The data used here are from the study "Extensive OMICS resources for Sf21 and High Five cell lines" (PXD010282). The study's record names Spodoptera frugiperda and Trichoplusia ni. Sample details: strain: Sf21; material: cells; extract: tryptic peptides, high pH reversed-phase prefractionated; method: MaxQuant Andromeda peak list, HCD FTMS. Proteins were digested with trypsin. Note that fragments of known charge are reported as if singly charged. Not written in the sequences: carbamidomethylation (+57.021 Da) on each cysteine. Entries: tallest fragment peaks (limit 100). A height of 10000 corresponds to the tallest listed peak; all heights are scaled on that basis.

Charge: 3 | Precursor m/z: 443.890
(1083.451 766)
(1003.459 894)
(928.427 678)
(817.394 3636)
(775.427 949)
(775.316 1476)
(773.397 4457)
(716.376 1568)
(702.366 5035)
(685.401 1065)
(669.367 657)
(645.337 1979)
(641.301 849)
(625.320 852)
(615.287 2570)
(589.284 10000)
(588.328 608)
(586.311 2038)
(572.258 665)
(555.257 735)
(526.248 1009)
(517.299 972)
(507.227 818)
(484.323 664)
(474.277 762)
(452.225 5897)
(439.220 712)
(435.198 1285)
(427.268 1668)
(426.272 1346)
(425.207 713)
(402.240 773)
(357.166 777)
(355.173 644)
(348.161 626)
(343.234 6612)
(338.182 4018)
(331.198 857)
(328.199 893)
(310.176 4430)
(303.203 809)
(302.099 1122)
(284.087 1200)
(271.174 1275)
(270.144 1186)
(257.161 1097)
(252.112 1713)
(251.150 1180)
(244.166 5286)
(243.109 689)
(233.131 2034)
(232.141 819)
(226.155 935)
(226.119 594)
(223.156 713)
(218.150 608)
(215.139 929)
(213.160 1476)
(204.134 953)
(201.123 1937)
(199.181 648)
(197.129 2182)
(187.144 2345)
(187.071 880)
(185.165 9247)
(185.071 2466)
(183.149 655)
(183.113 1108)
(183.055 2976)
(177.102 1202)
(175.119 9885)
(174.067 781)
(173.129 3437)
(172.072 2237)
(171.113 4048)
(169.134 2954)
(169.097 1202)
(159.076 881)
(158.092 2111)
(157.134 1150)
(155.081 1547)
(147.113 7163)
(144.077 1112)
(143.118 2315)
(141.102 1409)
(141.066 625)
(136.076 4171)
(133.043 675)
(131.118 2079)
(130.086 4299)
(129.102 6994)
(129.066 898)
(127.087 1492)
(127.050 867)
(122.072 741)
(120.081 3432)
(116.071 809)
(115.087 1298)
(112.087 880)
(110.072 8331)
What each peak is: 589.28: y4 | 175.12: y1 | 185.17: a2 | 110.07: Imm-H | 452.23: y3 | 702.37: y5 | 310.18: b3-NH3 | 136.08: Imm-Y | 338.18: y2 | 817.39: y6 | 158.09: y1-NH3 | 213.16: b2 | 435.20: y3-NH3 | 284.09: int. GED-H2O | 302.10: int. GED | 1003.46: y8 | 112.09: Imm-R-NH3 | 928.43: y7-H2O | 572.26: y4-NH3
Possible peptides:
  LVNGEDLHNYR - almost certain, 99%
Modified residues: none | Explained intensity: 36% | Bonds covered: 8 of 10 | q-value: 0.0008 | Observed mass: 1328.648 Da